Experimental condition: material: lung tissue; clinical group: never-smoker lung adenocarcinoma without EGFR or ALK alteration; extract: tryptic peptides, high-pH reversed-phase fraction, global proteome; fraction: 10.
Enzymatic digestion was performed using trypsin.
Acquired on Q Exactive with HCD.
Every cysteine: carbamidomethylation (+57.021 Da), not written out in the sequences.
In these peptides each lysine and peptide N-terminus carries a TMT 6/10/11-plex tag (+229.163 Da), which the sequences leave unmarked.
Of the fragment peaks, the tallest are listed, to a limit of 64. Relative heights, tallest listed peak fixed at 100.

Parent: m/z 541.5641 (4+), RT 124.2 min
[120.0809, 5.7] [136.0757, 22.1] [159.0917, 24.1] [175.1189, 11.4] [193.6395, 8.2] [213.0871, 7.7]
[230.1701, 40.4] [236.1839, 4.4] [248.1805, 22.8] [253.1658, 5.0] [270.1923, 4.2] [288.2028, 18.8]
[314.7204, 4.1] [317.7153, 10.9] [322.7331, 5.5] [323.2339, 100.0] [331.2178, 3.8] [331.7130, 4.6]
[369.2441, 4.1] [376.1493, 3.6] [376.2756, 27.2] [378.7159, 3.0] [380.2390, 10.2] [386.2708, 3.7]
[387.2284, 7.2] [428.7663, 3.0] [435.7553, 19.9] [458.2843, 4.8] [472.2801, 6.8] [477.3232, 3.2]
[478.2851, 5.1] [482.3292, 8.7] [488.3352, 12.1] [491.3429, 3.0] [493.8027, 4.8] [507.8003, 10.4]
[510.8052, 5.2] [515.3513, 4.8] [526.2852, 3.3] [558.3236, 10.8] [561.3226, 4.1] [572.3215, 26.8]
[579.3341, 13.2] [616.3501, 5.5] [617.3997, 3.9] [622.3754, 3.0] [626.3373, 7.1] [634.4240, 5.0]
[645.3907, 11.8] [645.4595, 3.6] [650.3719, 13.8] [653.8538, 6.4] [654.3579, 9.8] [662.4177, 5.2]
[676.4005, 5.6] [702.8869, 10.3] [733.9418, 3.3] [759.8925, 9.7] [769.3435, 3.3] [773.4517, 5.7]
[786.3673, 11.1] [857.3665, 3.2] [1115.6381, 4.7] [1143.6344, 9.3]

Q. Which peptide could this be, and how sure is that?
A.
1. RLYPPSAEYPDLRK 99%

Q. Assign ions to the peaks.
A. 136.08 is Y immonium, 193.64 is b_1^2, 213.09 is int. PD, 230.17 is intact tag, 270.19 is int. LR, 314.72 is y_3-NH3^2, 323.23 is y_3^2, 331.71 is b_3^2, 376.15 is int. YPD, 376.28 is y_1, 380.24 is b_4^2, 386.27 is b_1, 428.77 is b_5^2, 472.28 is b_6^2, 482.33 is b_2-NH3, 507.80 is b_7^2, 510.81 is y_6^2, 515.35 is y_2-NH3, 572.32 is b_8^2, 634.42 is a_3, 645.39 is b_3-NH3, 645.46 is y_3, 653.85 is b_9^2, 654.36 is y_9^2, 662.42 is b_3, 702.89 is y_10^2, 759.89 is b_11^2, 1115.64 is a_8, 1143.63 is b_8

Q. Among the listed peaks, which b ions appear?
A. b1, b3, b4, b5, b6, b7, b8, b9 and b11.

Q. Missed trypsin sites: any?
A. The number of missed sites is 2: after R1 and R13.

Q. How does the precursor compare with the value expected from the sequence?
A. Calc. m/z 541.5636, error +0.9 ppm.

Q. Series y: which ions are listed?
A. y1, y3, y6, y9 and y10.